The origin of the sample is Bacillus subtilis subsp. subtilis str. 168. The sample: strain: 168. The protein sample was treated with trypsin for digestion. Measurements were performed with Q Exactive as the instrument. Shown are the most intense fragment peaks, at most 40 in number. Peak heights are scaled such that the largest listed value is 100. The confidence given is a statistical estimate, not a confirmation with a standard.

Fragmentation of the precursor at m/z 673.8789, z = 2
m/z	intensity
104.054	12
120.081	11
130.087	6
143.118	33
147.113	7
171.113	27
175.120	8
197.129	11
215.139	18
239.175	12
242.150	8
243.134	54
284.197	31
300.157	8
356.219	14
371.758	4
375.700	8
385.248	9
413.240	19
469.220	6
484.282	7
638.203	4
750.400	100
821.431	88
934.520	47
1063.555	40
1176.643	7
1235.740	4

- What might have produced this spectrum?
  GIIEIAPLAYMR, 0.99

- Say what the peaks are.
  104.054 Imm-M
143.118 a2+
171.113 b2+
175.120 y1+
215.139 int IE-CO
243.134 int IE
284.197 b3+
356.219 int IIE
375.700 y6++
413.240 b4+
469.220 y3+
750.400 y6+
821.431 y7+
934.520 y8+
1063.555 y9+
1176.643 y10+

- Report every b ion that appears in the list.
  b2, b3 and b4.

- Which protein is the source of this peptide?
  PhoH-like protein (phoH, P46343), residues 214 to 225.

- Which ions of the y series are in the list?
  y1, y3, y6, y7, y8, y9 and y10.

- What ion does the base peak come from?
  The peak at m/z 750.400 is the ion y6+, which here means the last 6 residues (PLAYMR), charge 1+.